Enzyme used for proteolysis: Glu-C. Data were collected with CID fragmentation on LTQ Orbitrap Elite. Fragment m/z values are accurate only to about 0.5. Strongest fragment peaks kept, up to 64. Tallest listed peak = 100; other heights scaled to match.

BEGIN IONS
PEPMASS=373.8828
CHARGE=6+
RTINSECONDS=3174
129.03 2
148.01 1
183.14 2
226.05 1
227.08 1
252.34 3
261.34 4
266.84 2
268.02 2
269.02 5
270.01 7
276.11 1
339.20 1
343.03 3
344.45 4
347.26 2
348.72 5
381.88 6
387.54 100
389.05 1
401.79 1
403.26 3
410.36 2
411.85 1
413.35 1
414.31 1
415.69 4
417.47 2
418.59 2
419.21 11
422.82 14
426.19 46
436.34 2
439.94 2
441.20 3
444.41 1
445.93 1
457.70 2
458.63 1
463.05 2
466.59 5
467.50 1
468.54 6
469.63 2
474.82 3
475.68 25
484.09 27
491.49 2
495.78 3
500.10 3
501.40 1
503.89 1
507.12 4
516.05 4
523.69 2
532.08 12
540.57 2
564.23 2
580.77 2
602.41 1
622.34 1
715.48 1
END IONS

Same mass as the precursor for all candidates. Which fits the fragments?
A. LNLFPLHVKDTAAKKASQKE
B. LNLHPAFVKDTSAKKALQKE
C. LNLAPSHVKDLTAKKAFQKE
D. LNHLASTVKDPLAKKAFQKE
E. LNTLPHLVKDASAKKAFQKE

Candidate D: LNHLASTVKDPLAKKAFQKE. The number of matched b and y ions is 7 for A, 7 for B, 8 for C, 14 for D and 9 for E.

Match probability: 0.99
Annotation:
- y8++, 475.68
- y10+++, 387.54
- b8++, 419.21
- b3-H2O, 347.26
- y9++ or b10-NH3++, 532.08